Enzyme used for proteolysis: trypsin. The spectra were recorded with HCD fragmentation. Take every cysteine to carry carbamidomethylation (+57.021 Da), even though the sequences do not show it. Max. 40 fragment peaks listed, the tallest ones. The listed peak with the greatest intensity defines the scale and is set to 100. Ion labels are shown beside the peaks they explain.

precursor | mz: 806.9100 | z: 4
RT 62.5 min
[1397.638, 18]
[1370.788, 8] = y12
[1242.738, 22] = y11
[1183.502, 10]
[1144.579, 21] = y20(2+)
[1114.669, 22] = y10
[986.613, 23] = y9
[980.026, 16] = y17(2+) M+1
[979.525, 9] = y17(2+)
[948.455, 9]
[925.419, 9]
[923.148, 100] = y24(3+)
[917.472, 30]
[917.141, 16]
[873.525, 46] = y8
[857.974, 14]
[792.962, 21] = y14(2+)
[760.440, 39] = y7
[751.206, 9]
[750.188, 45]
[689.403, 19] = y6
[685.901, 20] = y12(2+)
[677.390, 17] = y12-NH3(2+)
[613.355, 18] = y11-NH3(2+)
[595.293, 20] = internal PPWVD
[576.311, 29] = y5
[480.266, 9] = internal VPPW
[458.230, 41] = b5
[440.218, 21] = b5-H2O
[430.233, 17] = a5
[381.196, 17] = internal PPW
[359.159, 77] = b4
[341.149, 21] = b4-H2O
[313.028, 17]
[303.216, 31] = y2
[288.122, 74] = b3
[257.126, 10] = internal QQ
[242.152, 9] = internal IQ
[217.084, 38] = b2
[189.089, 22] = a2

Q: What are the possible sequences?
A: {"SEAAVPPWVDTNDEETIQQQILALSADKR": "firm"}

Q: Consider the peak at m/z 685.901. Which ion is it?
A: m/z 685.901 represents y12(2+), namely the last 12 residues (QQQILALSADKR), charge 2+.